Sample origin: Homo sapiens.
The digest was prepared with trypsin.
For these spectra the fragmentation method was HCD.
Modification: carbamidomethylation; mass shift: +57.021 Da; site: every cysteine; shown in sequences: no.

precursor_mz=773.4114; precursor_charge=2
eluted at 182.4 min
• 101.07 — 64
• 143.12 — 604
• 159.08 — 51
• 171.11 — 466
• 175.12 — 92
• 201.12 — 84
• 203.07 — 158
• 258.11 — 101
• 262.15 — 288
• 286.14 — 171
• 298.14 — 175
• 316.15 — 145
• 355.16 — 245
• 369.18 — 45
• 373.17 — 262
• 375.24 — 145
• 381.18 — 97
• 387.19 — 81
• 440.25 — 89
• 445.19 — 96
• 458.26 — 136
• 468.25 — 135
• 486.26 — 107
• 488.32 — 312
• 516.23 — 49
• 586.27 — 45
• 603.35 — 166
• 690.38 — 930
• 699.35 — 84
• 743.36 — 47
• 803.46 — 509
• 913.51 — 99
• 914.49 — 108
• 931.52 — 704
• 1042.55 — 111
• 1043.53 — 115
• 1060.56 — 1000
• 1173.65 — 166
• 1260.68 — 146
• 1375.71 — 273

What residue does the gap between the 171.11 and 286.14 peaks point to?
Observed difference: 115.03. Matching residue: aspartate (D). Residue mass: 115.03.

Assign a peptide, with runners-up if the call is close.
{"AVDSLEQISN[+0.9840]LISR": "99%"}

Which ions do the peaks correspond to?
175.12 y1, 262.15 y2, 375.24 y3, 488.32 y4, 603.35 y5, 690.38 y6, 803.46 y7, 931.52 y8, 1060.56 y9, 1173.65 y10, 1260.68 y11, 1375.71 y12, 171.11 b2, 286.14 b3, 373.17 b4, 486.26 b5, 743.36 b7, 913.51 y8-H2O, 914.49 y8-NH3, 1042.55 y9-H2O, 1043.53 y9-NH3, 355.16 b4-H2O, 468.25 b5-H2O, 143.12 a2, 458.26 a5, 201.12 SL internal, 203.07 DS internal, 258.11 EQ internal, 298.14 DSL-H2O internal, 316.15 DSL internal, 445.19 DSLE internal, 101.07 immonium Q

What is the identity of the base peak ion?
m/z 1060.56 represents y9, namely the last 9 residues (EQISNLISR), charge 1+.